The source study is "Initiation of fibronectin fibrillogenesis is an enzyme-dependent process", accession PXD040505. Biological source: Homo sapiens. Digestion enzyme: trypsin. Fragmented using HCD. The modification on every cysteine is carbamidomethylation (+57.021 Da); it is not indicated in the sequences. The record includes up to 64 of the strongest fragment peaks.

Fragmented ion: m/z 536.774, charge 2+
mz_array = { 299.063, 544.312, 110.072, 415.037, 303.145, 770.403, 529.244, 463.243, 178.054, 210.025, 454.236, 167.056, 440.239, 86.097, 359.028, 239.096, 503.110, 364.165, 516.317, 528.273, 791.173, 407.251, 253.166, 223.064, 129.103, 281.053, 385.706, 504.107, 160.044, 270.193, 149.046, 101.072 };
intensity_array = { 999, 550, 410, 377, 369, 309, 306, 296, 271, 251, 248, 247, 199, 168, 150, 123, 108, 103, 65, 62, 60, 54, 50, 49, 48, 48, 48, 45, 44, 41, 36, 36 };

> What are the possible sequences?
{"IRHHPEHF": 0.98}

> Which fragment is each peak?
ion	m/z
y2	303.15
y4	529.24
b2	270.19
b3	407.25
b4	544.31
b6	770.40
b6^2	385.71
b7^2	454.24
b2-17	253.17
a4	516.32
imm L/I	86.10
imm H	110.07

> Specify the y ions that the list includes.
y2 and y4.

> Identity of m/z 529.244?
Peak m/z 529.244 -> y4: the last 4 residues (PEHF), charge 1+.